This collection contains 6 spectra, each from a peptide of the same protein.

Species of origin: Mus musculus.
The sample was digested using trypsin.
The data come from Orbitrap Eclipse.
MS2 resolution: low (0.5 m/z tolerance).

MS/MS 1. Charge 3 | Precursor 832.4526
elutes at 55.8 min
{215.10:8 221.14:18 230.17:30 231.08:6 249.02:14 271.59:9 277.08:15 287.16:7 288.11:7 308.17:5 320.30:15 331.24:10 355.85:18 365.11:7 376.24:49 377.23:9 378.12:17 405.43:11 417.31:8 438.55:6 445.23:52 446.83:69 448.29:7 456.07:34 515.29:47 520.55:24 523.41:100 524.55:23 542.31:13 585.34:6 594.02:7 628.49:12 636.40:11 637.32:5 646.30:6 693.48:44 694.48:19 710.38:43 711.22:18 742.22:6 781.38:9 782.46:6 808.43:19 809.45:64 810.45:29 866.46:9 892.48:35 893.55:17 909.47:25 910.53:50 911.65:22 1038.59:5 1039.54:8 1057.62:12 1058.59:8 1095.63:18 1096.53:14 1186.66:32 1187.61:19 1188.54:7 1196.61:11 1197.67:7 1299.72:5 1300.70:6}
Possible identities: {"(tmt)-TNPPAVTFELTGETDGIFK(tmt)": "almost certain, 99%"}
Fragment matches:
{215.10:8 [n/a] 221.14:18 [n/a] 230.17:30 [n/a] 231.08:6 [n/a] 249.02:14 [n/a] 271.59:9 [n/a] 277.08:15 [n/a] 287.16:7 [n/a] 288.11:7 [n/a] 308.17:5 [n/a] 320.30:15 [b4++] 331.24:10 [b1] 355.85:18 [b5++] 365.11:7 [n/a] 376.24:49 [y1] 377.23:9 [y1 isotope] 378.12:17 [n/a] 405.43:11 [n/a] 417.31:8 [a2] 438.55:6 [n/a] 445.23:52 [b2] 446.83:69 [n/a] 448.29:7 [n/a] 456.07:34 [n/a] 515.29:47 [n/a] 520.55:24 [n/a] 523.41:100 [y2] 524.55:23 [y2 isotope] 542.31:13 [b3] 585.34:6 [n/a] 594.02:7 [b9++] 628.49:12 [n/a] 636.40:11 [y3] 637.32:5 [y3 isotope] 646.30:6 [y10-H2O++] 693.48:44 [y4] 694.48:19 [y4 isotope] 710.38:43 [b5] 711.22:18 [b5 isotope] 742.22:6 [n/a] 781.38:9 [n/a] 782.46:6 [n/a] 808.43:19 [y5] 809.45:64 [b6] 810.45:29 [b6 isotope] 866.46:9 [n/a] 892.48:35 [b7-H2O or y6-NH3] 893.55:17 [n/a] 909.47:25 [y6] 910.53:50 [b7] 911.65:22 [b7 isotope] 1038.59:5 [y7] 1039.54:8 [b8-H2O] 1057.62:12 [b8] 1058.59:8 [b8 isotope] 1095.63:18 [y8] 1096.53:14 [y8 isotope] 1186.66:32 [b9] 1187.61:19 [b9 isotope] 1188.54:7 [n/a] 1196.61:11 [y9] 1197.67:7 [y9 isotope] 1299.72:5 [b10] 1300.70:6 [n/a]}

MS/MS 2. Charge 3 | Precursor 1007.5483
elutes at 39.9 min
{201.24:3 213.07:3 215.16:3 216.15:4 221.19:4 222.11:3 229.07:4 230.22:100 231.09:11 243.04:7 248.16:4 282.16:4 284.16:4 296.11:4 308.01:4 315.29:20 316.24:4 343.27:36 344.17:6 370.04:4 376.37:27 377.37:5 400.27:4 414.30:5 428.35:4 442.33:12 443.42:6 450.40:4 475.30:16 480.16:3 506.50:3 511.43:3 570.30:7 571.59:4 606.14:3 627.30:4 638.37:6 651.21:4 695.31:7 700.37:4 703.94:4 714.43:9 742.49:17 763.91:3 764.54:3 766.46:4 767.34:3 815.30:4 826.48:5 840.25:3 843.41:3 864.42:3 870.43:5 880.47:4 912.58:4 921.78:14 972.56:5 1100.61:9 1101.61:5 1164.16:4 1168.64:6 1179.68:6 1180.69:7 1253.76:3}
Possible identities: {"(tmt)-IVQGDTEGRLEVVTDPTTNAGYVK(tmt)": "almost certain, 99%"}
Fragment matches:
{201.24:3 [n/a] 213.07:3 [n/a] 215.16:3 [n/a] 216.15:4 [n/a] 221.19:4 [n/a] 222.11:3 [n/a] 229.07:4 [n/a] 230.22:100 [n/a] 231.09:11 [n/a] 243.04:7 [n/a] 248.16:4 [n/a] 282.16:4 [n/a] 284.16:4 [n/a] 296.11:4 [n/a] 308.01:4 [n/a] 315.29:20 [a1] 316.24:4 [n/a] 343.27:36 [b1] 344.17:6 [n/a] 370.04:4 [n/a] 376.37:27 [y1] 377.37:5 [y1 isotope] 400.27:4 [n/a] 414.30:5 [a2] 428.35:4 [n/a] 442.33:12 [b2] 443.42:6 [n/a] 450.40:4 [n/a] 475.30:16 [y2] 480.16:3 [n/a] 506.50:3 [n/a] 511.43:3 [n/a] 570.30:7 [b3] 571.59:4 [n/a] 606.14:3 [n/a] 627.30:4 [n/a] 638.37:6 [y3] 651.21:4 [n/a] 695.31:7 [n/a] 700.37:4 [n/a] 703.94:4 [n/a] 714.43:9 [b11++ or a5] 742.49:17 [b5] 763.91:3 [b12++] 764.54:3 [n/a] 766.46:4 [y5] 767.34:3 [n/a] 815.30:4 [n/a] 826.48:5 [b6-NH3] 840.25:3 [n/a] 843.41:3 [b6] 864.42:3 [n/a] 870.43:5 [n/a] 880.47:4 [y6] 912.58:4 [n/a] 921.78:14 [b15++] 972.56:5 [b7] 1100.61:9 [n/a] 1101.61:5 [n/a] 1164.16:4 [n/a] 1168.64:6 [b9-NH3] 1179.68:6 [y9] 1180.69:7 [n/a] 1253.76:3 [n/a]}

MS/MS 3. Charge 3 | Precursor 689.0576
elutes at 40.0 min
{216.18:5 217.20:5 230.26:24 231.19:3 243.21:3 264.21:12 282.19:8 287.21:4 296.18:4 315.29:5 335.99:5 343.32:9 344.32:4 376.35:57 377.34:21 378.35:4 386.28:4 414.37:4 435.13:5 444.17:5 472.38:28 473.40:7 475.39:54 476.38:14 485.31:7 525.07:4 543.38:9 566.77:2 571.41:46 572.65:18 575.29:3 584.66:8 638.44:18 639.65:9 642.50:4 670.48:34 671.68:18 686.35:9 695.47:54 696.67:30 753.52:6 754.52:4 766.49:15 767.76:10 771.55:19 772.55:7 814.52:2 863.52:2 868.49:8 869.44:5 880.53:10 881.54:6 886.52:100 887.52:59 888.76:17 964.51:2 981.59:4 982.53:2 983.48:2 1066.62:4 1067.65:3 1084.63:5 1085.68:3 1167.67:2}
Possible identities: {"(tmt)-LEVVTDPTTNAGYVK(tmt)": "almost certain, 99%"}
Fragment matches:
{216.18:5 [n/a] 217.20:5 [n/a] 230.26:24 [n/a] 231.19:3 [n/a] 243.21:3 [n/a] 264.21:12 [n/a] 282.19:8 [n/a] 287.21:4 [n/a] 296.18:4 [n/a] 315.29:5 [a1] 335.99:5 [n/a] 343.32:9 [b1] 344.32:4 [n/a] 376.35:57 [y1] 377.34:21 [n/a] 378.35:4 [n/a] 386.28:4 [n/a] 414.37:4 [n/a] 435.13:5 [n/a] 444.17:5 [n/a] 472.38:28 [b2] 473.40:7 [b2 isotope] 475.39:54 [y2] 476.38:14 [y2 isotope] 485.31:7 [n/a] 525.07:4 [n/a] 543.38:9 [n/a] 566.77:2 [n/a] 571.41:46 [b3] 572.65:18 [n/a] 575.29:3 [n/a] 584.66:8 [b9-H2O++] 638.44:18 [y3] 639.65:9 [n/a] 642.50:4 [a4] 670.48:34 [b4] 671.68:18 [b4 isotope] 686.35:9 [b11++] 695.47:54 [y4] 696.67:30 [n/a] 753.52:6 [b5-H2O] 754.52:4 [b5-H2O isotope] 766.49:15 [y5] 767.76:10 [n/a] 771.55:19 [b5] 772.55:7 [b5 isotope] 814.52:2 [n/a] 863.52:2 [y6-NH3] 868.49:8 [b6-H2O] 869.44:5 [b6-H2O isotope] 880.53:10 [y6] 881.54:6 [y6 isotope] 886.52:100 [b6] 887.52:59 [b6 isotope] 888.76:17 [n/a] 964.51:2 [n/a] 981.59:4 [y7] 982.53:2 [y7 isotope] 983.48:2 [b7] 1066.62:4 [b8-H2O] 1067.65:3 [b8-H2O isotope] 1084.63:5 [b8] 1085.68:3 [b8 isotope] 1167.67:2 [b9-H2O]}

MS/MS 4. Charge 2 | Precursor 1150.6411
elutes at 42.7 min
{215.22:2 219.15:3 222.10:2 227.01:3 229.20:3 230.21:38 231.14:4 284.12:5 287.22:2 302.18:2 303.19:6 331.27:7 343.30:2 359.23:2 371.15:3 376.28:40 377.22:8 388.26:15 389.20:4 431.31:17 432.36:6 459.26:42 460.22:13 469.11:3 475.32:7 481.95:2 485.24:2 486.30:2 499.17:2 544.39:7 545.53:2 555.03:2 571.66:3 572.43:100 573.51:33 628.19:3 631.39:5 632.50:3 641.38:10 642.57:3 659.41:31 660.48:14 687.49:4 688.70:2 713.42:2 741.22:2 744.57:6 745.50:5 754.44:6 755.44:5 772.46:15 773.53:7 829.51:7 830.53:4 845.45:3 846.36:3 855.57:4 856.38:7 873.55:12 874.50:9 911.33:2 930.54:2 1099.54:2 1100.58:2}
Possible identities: {"(tmt)-TGAISLTPEGSQELDPVK(tmt)": "almost certain, 99%"}
Fragment matches:
{215.22:2 [n/a] 219.15:3 [n/a] 222.10:2 [n/a] 227.01:3 [n/a] 229.20:3 [n/a] 230.21:38 [n/a] 231.14:4 [n/a] 284.12:5 [n/a] 287.22:2 [n/a] 302.18:2 [n/a] 303.19:6 [a1] 331.27:7 [b1] 343.30:2 [n/a] 359.23:2 [y1-NH3] 371.15:3 [n/a] 376.28:40 [y1] 377.22:8 [y1 isotope] 388.26:15 [b2] 389.20:4 [b2 isotope] 431.31:17 [a3] 432.36:6 [n/a] 459.26:42 [b3] 460.22:13 [b3 isotope] 469.11:3 [n/a] 475.32:7 [y2] 481.95:2 [n/a] 485.24:2 [n/a] 486.30:2 [n/a] 499.17:2 [n/a] 544.39:7 [a4] 545.53:2 [n/a] 555.03:2 [n/a] 571.66:3 [n/a] 572.43:100 [y3] 573.51:33 [y3 isotope] 628.19:3 [n/a] 631.39:5 [a5] 632.50:3 [n/a] 641.38:10 [b5-H2O] 642.57:3 [b5-H2O isotope] 659.41:31 [b5] 660.48:14 [b5 isotope] 687.49:4 [y4] 688.70:2 [n/a] 713.42:2 [n/a] 741.22:2 [n/a] 744.57:6 [a6] 745.50:5 [n/a] 754.44:6 [b6-H2O] 755.44:5 [n/a] 772.46:15 [b6] 773.53:7 [b6 isotope] 829.51:7 [n/a] 830.53:4 [n/a] 845.45:3 [a7] 846.36:3 [n/a] 855.57:4 [b7-H2O] 856.38:7 [n/a] 873.55:12 [b7] 874.50:9 [b7 isotope] 911.33:2 [n/a] 930.54:2 [n/a] 1099.54:2 [b9] 1100.58:2 [b9 isotope]}

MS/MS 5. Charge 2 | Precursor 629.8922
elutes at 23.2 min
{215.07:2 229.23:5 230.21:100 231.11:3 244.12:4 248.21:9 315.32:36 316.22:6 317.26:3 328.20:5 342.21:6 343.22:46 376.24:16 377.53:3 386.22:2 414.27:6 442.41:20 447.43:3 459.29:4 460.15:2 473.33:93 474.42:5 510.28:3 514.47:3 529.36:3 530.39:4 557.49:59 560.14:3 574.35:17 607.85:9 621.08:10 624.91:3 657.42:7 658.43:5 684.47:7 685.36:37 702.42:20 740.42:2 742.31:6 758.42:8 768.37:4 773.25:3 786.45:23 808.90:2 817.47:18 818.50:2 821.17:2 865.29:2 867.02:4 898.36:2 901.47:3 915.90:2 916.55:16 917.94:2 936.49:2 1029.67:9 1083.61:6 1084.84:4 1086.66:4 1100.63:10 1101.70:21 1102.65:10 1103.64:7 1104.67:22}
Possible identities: {"(tmt)-LVDQTPK(tmt)": "almost certain, 99%"}
Fragment matches:
{215.07:2 [n/a] 229.23:5 [n/a] 230.21:100 [n/a] 231.11:3 [n/a] 244.12:4 [n/a] 248.21:9 [n/a] 315.32:36 [a1] 316.22:6 [n/a] 317.26:3 [n/a] 328.20:5 [n/a] 342.21:6 [n/a] 343.22:46 [b1] 376.24:16 [y1] 377.53:3 [n/a] 386.22:2 [n/a] 414.27:6 [a2] 442.41:20 [b2] 447.43:3 [n/a] 459.29:4 [n/a] 460.15:2 [n/a] 473.33:93 [y2] 474.42:5 [y2 isotope] 510.28:3 [n/a] 514.47:3 [n/a] 529.36:3 [a3] 530.39:4 [n/a] 557.49:59 [b3] 560.14:3 [n/a] 574.35:17 [y3] 607.85:9 [n/a] 621.08:10 [precursor-H2O++] 624.91:3 [n/a] 657.42:7 [a4] 658.43:5 [n/a] 684.47:7 [y4-H2O] 685.36:37 [b4] 702.42:20 [y4] 740.42:2 [n/a] 742.31:6 [n/a] 758.42:8 [a5] 768.37:4 [b5-H2O] 773.25:3 [n/a] 786.45:23 [b5] 808.90:2 [n/a] 817.47:18 [y5] 818.50:2 [y5 isotope] 821.17:2 [n/a] 865.29:2 [n/a] 867.02:4 [n/a] 898.36:2 [n/a] 901.47:3 [n/a] 915.90:2 [n/a] 916.55:16 [y6] 917.94:2 [n/a] 936.49:2 [n/a] 1029.67:9 [n/a] 1083.61:6 [n/a] 1084.84:4 [n/a] 1086.66:4 [n/a] 1100.63:10 [n/a] 1101.70:21 [n/a] 1102.65:10 [n/a] 1103.64:7 [n/a] 1104.67:22 [n/a]}

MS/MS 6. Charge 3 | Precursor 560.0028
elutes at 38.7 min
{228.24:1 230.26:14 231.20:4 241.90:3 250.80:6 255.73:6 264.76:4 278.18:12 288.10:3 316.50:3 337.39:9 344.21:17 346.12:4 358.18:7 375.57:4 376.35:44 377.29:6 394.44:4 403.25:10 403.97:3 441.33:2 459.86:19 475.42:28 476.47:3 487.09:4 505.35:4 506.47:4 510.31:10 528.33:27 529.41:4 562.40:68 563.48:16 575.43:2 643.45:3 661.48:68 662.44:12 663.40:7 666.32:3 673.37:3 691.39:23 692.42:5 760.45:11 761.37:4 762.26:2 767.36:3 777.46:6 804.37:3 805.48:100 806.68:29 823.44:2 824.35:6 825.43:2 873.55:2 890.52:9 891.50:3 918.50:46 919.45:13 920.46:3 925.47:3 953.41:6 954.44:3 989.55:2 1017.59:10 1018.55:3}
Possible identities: {"(tmt)-NPSYNLVVSVK(tmt)": "almost certain, 99%"}
Fragment matches:
{228.24:1 [n/a] 230.26:14 [n/a] 231.20:4 [n/a] 241.90:3 [n/a] 250.80:6 [n/a] 255.73:6 [n/a] 264.76:4 [n/a] 278.18:12 [n/a] 288.10:3 [n/a] 316.50:3 [n/a] 337.39:9 [n/a] 344.21:17 [b1] 346.12:4 [n/a] 358.18:7 [n/a] 375.57:4 [n/a] 376.35:44 [y1] 377.29:6 [y1 isotope] 394.44:4 [n/a] 403.25:10 [b5++] 403.97:3 [n/a] 441.33:2 [b2] 459.86:19 [b6++] 475.42:28 [y2] 476.47:3 [y2 isotope] 487.09:4 [n/a] 505.35:4 [n/a] 506.47:4 [n/a] 510.31:10 [b3-H2O] 528.33:27 [b3] 529.41:4 [b3 isotope] 562.40:68 [y3] 563.48:16 [y3 isotope] 575.43:2 [n/a] 643.45:3 [n/a] 661.48:68 [y4] 662.44:12 [y4 isotope] 663.40:7 [n/a] 666.32:3 [n/a] 673.37:3 [b4-H2O] 691.39:23 [b4] 692.42:5 [b4 isotope] 760.45:11 [y5] 761.37:4 [y5 isotope] 762.26:2 [n/a] 767.36:3 [n/a] 777.46:6 [n/a] 804.37:3 [n/a] 805.48:100 [b5] 806.68:29 [n/a] 823.44:2 [n/a] 824.35:6 [n/a] 825.43:2 [n/a] 873.55:2 [y6] 890.52:9 [n/a] 891.50:3 [n/a] 918.50:46 [b6] 919.45:13 [b6 isotope] 920.46:3 [n/a] 925.47:3 [n/a] 953.41:6 [n/a] 954.44:3 [n/a] 989.55:2 [n/a] 1017.59:10 [b7] 1018.55:3 [b7 isotope]}

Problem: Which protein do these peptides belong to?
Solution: Cadherin-17 (Cdh17, Q9R100).

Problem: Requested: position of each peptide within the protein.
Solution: TNPPAVTFELTGETDGIFK (52-70), TGAISLTPEGSQELDPVK (185-202), NPSYNLVVSVK (203-213), LVDQTPK (380-386), IVQGDTEGRLEVVTDPTTNAGYVK (490-513), LEVVTDPTTNAGYVK (499-513).

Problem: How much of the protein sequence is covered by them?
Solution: Residue count: 79 covered of 827 total (10%).